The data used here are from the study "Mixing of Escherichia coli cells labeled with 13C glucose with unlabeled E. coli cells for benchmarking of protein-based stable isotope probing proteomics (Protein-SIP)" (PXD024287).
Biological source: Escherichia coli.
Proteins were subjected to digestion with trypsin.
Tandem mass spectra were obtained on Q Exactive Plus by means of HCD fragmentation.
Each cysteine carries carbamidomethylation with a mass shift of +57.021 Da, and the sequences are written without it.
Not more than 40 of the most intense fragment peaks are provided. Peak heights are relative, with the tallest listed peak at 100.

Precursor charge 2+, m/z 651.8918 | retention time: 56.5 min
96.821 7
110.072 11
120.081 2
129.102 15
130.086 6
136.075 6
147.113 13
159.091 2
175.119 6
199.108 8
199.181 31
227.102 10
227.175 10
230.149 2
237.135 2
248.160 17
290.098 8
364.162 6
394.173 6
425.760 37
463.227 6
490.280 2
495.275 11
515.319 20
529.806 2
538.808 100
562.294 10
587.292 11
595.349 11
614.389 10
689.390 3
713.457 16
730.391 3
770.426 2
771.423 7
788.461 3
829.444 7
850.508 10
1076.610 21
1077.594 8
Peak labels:
110.072: imm(H)
129.102: y1-H2O
130.086: y1-NH3
147.113: y1
199.108: internal PE-CO
199.181: a2
227.102: internal PE
227.175: b2
230.149: y2-H2O
237.135: internal HV
248.160: y2
364.162: internal PEH
425.760: y8 2+
463.227: internal PEHV
490.280: y9 2+
515.319: y5
529.806: y10-H2O 2+
538.808: y10 2+
562.294: internal PEHVV
595.349: y11 2+
614.389: y6
713.457: y7
788.461: b7
850.508: y8
1076.610: y10
Putative IDs:
#1 ILPEHVVPAVTK (confidence 99%)
PTMs: none
Molecular formula: C61H103N15O16
Monoisotopic mass: 1301.7707 Da
Precursor error: -1.3 ppm
Cleavages seen: 9 of 11
Source protein: Oligopeptidase A (prlC, P27298)
Protein positions: 17-28
Protein's organism: Escherichia coli
Measured neutral mass: 1301.769 Da
Order not shown by the fragments: P8-V10